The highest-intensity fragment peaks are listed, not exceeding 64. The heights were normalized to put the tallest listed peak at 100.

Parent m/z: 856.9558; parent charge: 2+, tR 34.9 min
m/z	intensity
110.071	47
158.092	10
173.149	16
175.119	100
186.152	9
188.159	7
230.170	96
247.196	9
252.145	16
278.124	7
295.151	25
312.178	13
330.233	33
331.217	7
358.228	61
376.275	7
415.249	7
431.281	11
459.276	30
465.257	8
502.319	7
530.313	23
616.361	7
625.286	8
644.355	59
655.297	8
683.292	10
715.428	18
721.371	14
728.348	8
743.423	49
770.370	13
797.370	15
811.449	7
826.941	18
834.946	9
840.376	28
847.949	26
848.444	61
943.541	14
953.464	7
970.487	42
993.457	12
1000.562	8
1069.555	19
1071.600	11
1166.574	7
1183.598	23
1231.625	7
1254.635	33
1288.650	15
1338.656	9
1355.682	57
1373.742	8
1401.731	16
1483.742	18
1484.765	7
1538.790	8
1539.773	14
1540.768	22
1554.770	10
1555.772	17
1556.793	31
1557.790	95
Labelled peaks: y1 +R = 175.119, y2 +H = 312.178, y7 = 770.370, y9 +LS = 970.487, y10 +V = 1069.555, y11 +N = 1183.598, y12 +A = 1254.635, y13 +T = 1355.682, b1 +[TMT6plex]-Q = 358.228, b2 +T = 459.276, b3 +A = 530.313, b4 +N = 644.355, b5 +V = 743.423, b7 +LS = 943.541, b8 +G = 1000.562, b9 +A = 1071.600, b10 +C[Carbamidomethyl] = 1231.625, b11 +G = 1288.650, b12 +L = 1401.731, b13 +H = 1538.790, y1-NH3 = 158.092, y2-NH3 = 295.151, y4-NH3 = 465.257, y5-NH3 = 625.286, y8-NH3 = 840.376, y9-NH3 = 953.464, y11-NH3 = 1166.574, y13-NH3 = 1338.656, a1 = 330.233, a2 = 431.281, a3 = 502.319, a4 = 616.361, a5 = 715.428, a12 = 1373.742, p-H2O²⁺ = 847.949, p-NH3²⁺ = 848.444, immonium H = 110.071, tag ion = 230.170
Proposed peptide: [TMT6plex]-QTANVLSGAC[Carbamidomethyl]GLHR
ID confidence: high, 99%
Calculated monoisotopic mass: 1711.8991 Da | Bonds covered: 12 of 13 | Precursor neutral mass: 1711.897 Da

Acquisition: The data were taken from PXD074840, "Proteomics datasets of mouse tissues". Sampled organism(s): Mus musculus. Experimental condition: strain: C57BL/6N; sex: male and female mixed in TMT set. Proteolysis was carried out with trypsin. Fragmentation: HCD; instrument: Orbitrap Exploris 240.